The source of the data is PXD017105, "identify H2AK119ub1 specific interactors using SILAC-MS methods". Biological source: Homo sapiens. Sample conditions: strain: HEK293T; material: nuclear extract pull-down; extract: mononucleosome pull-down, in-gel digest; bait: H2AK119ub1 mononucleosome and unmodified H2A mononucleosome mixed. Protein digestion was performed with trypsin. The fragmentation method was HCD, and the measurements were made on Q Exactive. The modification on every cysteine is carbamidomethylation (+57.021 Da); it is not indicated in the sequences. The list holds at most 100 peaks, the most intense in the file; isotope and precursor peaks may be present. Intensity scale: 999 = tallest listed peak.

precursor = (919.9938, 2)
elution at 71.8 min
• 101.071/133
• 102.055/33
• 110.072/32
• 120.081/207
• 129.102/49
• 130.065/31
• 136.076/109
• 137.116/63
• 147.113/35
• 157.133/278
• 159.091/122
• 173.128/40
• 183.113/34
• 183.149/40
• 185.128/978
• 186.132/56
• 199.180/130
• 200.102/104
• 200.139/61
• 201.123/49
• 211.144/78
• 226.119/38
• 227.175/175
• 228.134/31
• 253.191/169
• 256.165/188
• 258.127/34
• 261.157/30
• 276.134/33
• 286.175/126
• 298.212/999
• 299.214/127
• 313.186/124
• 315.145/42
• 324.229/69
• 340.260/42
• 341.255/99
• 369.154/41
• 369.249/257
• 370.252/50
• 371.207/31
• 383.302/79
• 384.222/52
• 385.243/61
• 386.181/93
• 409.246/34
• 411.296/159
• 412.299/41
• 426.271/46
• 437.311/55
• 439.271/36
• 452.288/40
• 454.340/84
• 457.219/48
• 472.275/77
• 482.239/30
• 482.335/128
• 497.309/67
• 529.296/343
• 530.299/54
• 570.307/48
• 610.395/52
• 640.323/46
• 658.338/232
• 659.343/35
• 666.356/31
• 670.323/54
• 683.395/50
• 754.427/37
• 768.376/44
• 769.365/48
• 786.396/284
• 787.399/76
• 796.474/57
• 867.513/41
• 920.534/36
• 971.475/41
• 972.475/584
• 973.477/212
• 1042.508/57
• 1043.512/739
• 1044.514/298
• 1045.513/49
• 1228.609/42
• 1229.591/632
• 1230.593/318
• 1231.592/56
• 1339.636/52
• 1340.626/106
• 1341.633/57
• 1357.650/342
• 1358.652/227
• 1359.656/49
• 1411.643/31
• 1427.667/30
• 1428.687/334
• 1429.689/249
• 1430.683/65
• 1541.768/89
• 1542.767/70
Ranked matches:
1. ALLLAQWAWQEGSVTR[Label:13C(6)15N(4)] (confidence 0.99)
Calculated mass: 1837.9714 Da
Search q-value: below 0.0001
Source protein: Transducin beta-like protein 3 (TBL3, Q12788)
Residues: 87-102
Taxon: Homo sapiens
Observed mass: 1837.973 Da
Order not shown by the fragments: A1-L2, T15-R16
Ions assigned: b3 at 298.212, b2 at 185.128, y9 at 1043.512, y10 at 1229.591, y8 at 972.475, y5 at 529.296, y11 at 1357.650, y12 at 1428.687, y10 isotope at 1230.593, y9 isotope at 1044.514, y7 at 786.396, a2 at 157.133, y12 isotope at 1429.689, y6 at 658.338, y11 isotope at 1358.652, y8 isotope at 973.477, LL internal at 227.175, b4 at 411.296, Q immonium at 101.071, LL-CO internal at 199.180, b5 at 482.335, b3 isotope at 299.214, y2 at 286.175, LAQ internal at 313.186, W immonium at 159.091, y11-NH3 at 1340.626, AQ internal at 200.102, AQW internal at 386.181, y13 at 1541.768, a5 at 454.340, a4 at 383.302, y4 at 472.275, y7 isotope at 787.399, y13 isotope at 1542.767, y12 2nd isotope at 1430.683, y3 at 385.243, b7 at 796.474, y11-NH3 isotope at 1341.633, y10 2nd isotope at 1231.592, b2 isotope at 186.132, y5 isotope at 530.299, y11-H2O++ at 670.323, b6 at 610.395, y11-H2O at 1339.636, y9 2nd isotope at 1045.513, VT internal at 201.123, y11 2nd isotope at 1359.656, y7-NH3 at 769.365, AQWA internal at 457.219, y6-H2O at 640.323, LLAQ internal at 426.271, QW internal at 315.145, LLL internal at 340.260, b4 isotope at 412.299, b8 at 867.513, VT-CO internal at 173.128, y6 isotope at 659.343, VT-H2O internal at 183.113, E immonium at 102.055